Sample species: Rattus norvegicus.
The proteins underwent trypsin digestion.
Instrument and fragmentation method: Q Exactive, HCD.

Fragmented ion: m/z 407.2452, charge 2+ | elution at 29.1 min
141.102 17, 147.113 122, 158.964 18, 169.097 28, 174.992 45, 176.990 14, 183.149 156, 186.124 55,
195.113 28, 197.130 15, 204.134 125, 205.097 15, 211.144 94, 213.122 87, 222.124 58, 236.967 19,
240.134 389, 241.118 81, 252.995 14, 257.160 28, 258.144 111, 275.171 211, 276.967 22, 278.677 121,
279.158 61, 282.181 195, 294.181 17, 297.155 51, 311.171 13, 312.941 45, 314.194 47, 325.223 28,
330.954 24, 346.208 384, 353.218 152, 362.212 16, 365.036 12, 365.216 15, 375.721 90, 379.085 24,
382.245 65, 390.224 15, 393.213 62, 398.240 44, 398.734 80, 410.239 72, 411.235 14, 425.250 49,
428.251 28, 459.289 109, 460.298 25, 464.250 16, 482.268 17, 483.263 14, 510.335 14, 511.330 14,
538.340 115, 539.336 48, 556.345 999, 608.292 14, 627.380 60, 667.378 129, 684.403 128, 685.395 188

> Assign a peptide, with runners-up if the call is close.
#1 KEPIAAGK 99%

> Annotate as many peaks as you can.
147.113 (y1), 183.149 (internal-PI-28), 186.124 (y2-18), 204.134 (y2), 211.144 (internal-PI), 240.134 (b2-18), 241.118 (b2-17), 257.160 (y3-18), 258.144 (b2), 275.171 (y3), 278.677 (y6(2+)), 282.181 (internal-PIA), 346.208 (y4), 353.218 (internal-PIAA), 398.240 (prec-18(2+)), 398.734 (prec-17(2+)), 410.239 (internal-PIAAG), 459.289 (y5), 556.345 (y6), 667.378 (b7)

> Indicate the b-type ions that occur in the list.
b2 and b7.

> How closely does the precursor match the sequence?
The deviation from the calculated m/z of 407.2451 is +0.3 ppm.

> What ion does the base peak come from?
The peak at m/z 556.345 is y6: the last 6 residues (PIAAGK), charge 1+.

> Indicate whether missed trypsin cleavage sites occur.
The number of missed sites is 1: after K1.